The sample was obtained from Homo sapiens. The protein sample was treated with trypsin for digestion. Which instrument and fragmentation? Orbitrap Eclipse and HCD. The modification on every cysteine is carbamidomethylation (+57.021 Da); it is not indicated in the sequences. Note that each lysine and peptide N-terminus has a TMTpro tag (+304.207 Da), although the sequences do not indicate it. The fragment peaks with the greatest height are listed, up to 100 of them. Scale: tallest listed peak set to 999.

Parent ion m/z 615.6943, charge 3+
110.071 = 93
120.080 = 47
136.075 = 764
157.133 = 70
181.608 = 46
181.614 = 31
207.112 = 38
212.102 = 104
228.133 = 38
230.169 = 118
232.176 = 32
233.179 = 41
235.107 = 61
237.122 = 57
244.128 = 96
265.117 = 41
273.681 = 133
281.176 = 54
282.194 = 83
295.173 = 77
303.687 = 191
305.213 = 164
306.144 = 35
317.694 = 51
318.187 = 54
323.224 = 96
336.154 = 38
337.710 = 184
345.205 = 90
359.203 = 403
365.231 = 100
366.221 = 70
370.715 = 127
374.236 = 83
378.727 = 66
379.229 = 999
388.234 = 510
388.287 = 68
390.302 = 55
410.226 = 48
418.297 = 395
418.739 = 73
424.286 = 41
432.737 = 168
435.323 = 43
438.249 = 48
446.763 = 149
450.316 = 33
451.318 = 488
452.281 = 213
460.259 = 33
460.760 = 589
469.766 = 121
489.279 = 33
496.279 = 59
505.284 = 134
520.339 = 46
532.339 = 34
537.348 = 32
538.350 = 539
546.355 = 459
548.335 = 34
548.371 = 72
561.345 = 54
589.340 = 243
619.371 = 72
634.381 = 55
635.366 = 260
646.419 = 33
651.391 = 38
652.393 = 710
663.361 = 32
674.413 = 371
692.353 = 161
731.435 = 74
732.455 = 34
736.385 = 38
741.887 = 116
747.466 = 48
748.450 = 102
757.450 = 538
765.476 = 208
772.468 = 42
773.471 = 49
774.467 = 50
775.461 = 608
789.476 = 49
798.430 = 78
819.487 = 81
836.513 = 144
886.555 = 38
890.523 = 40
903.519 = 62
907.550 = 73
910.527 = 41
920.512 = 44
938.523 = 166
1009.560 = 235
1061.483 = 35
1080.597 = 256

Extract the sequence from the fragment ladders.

Since the precursor at m/z 615.6943 has charge 3+, its neutral mass is 1844.061 Da.

y-ion ladder, read starting at the C-terminus, from H2O plus a proton (19.018):
y1 451.318: +432.300 = K(+304.21)
y2 538.350: +87.032 = S
y3 652.393: +114.043 = N
y4 765.476: +113.083 = L/I
y5 836.513: +71.037 = A
y6 907.550: +71.037 = A
From the final y ion to the whole peptide (MH+): 937.52 = a stretch of undetermined residues

b series, read from the N-terminus, starting from a proton (1.007):
b1 418.297: +417.290 = L/I with the terminal +304.21
b2 546.355: +128.058 = Q
b3 674.413: +128.058 = Q
b4 775.461: +101.048 = T
b5 938.523: +163.062 = Y
b6 1009.560: +71.037 = A
b7 1080.597: +71.037 = A

The match is the peptide LQQTYAALNSK. Its calculated mass is 1844.065 Da. Note that the steps do not separate L from I.

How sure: confident, 99%
Interpreted peaks: 136.075 = immonium Y, 652.393 = y3+, 775.461 = b4+, 538.350 = y2+, 757.450 = b4-H2O+, 451.318 = y1+, 546.355 = b2+, 418.297 = b1+, 674.413 = b3+, 635.366 = y3-NH3+, 1080.597 = b7+, 1009.560 = b6+, 765.476 = y4+, 938.523 = b5+, 305.213 = cleaved tag, 836.513 = y5+, 748.450 = y4-NH3+, 374.236 = y4-H2O++, 819.487 = y5-NH3+, 907.550 = y6+, 235.107 = internal YA, 237.122 = internal TY-CO, 390.302 = a1+, 634.381 = y3-H2O+, 318.187 = y3-NH3++, 317.694 = y3-H2O++, 747.466 = y4-H2O+, 520.339 = y2-H2O+, 920.512 = b5-H2O+, 265.117 = internal TY, 910.527 = a5+, 890.523 = y6-NH3+, 207.112 = internal YA-CO, 336.154 = internal TYA, 228.133 = internal LN, 306.144 = internal YAA, 646.419 = a3+